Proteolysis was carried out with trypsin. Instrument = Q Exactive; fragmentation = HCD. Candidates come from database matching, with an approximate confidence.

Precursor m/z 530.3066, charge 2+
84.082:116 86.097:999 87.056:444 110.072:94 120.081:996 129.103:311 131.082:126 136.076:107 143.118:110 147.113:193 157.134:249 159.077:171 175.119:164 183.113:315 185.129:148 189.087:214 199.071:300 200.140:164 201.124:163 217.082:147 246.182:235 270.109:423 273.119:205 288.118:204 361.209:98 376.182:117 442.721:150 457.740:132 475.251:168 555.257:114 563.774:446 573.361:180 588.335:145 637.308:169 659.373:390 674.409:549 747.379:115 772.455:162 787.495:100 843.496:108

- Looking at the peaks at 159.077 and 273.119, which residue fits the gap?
  Difference 114.042, in line with asparagine (N) (residue mass 114.043).

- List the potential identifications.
  ASNITLVDVK (firm)

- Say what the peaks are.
  imm L/I 86.10 | y6 674.41 | imm N 87.06 | y1-H2O 129.10 | y2 246.18 | b3 273.12 | y1 147.11 | y5 573.36 | b2 159.08 | a2 131.08 | imm K-NH3 84.08 | y7 787.50 | y3 361.21